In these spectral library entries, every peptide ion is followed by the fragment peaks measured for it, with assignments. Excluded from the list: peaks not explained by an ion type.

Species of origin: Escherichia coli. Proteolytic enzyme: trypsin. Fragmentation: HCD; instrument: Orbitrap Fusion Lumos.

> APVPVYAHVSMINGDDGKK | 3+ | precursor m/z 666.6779
169.098 225 (b2)
169.134 73 (internal PV-CO)
197.129 54 (internal PV)
240.172 29 (a3)
268.167 224 (b3)
332.231 34 (y3)
431.230 26 (internal PVYA)
447.258 34 (y4)
568.290 47 (internal PVYAH)
577.625 98 (y16^3+)
577.959 136 (y16^3+ isotope)
610.648 58 (y17^3+)
642.999 52 (y18^3+)
643.333 83 (y18^3+ isotope)
733.350 49 (y7)
767.872 54 (y14^2+)
768.373 60 (y14^2+ isotope)
846.434 31 (y8)
856.927 51 (y16-H2O^2+)
857.427 66 (y16-NH3^2+)
865.933 999 (y16^2+)
915.467 140 (y17^2+)
977.473 25 (y9)
1064.507 123 (y10)
1163.575 49 (y11)
1300.633 45 (y12)
Match confidence: secure

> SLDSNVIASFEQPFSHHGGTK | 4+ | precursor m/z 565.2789
173.129 317 (a2)
201.124 124 (b2)
316.152 36 (b3)
317.111 63 (internal DSN)
416.179 90 (internal DSNV)
484.243 108 (y9^2+)
486.899 56 (y13^3+)
499.217 60 (b5-H2O)
510.578 52 (y14^3+)
510.912 74 (y14^3+ isotope)
517.227 90 (b5)
539.267 45 (y10-H2O^2+)
539.760 67 (y10-NH3^2+)
548.273 105 (y10^2+)
561.027 61 (prec-NH3^4+)
598.285 124 (b6-H2O)
599.269 70 (b6-NH3)
603.788 45 (y11-H2O^2+)
612.794 124 (y11^2+)
616.296 404 (b6)
686.328 170 (y12^2+)
729.382 64 (b7)
729.844 423 (y13^2+)
756.358 101 (y14-H2O^2+)
765.363 999 (y14^2+)
812.900 50 (y15-H2O^2+)
821.905 310 (y15^2+)
871.437 38 (y16^2+)
967.477 239 (y9)
Match confidence: secure